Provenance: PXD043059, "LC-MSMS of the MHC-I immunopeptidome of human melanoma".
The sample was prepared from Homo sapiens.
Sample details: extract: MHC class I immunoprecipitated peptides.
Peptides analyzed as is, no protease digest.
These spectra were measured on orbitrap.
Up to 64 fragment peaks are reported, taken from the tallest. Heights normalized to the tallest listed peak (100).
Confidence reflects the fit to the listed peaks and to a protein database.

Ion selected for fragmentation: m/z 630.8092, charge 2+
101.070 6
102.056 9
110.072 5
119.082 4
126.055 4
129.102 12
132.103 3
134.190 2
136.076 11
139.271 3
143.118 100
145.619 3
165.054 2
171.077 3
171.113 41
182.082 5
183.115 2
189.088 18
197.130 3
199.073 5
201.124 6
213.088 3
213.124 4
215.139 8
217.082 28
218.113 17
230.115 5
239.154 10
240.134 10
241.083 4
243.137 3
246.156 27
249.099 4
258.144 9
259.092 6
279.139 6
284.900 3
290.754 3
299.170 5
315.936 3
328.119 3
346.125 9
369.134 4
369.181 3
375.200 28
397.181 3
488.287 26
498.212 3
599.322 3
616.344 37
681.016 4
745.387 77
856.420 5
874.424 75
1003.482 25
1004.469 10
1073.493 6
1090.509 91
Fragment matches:
  246.156 y2 +RA
  375.200 y3 +E
  488.287 y4 +L
  616.344 y5 +Q
  745.387 y6 +E
  874.424 y7 +E
  1003.482 y8 +E
  1090.509 y9 +S
  171.113 b2 +GL
  258.144 b3 +S
  599.322 y5-NH3
  856.420 y7-H2O
  1073.493 y9-NH3
  240.134 b3-H2O
  369.181 b4-H2O
  498.212 b5-H2O
  143.118 a2
  183.115 internal LS-H2O
  189.088 internal SE-CO
  199.073 internal SE-H2O
  201.124 internal LS
  215.139 internal LE-CO
  217.082 internal SE
  241.083 internal EE-H2O
  243.137 internal LE
  259.092 internal EE
  346.125 internal SEE
  101.070 imm(Q)
  102.056 imm(E)
Rank 1: GLSEEEQLERA
Confidence: 99%
Modifications: none; Chemical formula: C51H85N15O22; Intensity explained: 82%; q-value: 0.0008; From protein: Rhomboid-related protein 4 (RHBDD1, Q8TEB9); Organism: Homo sapiens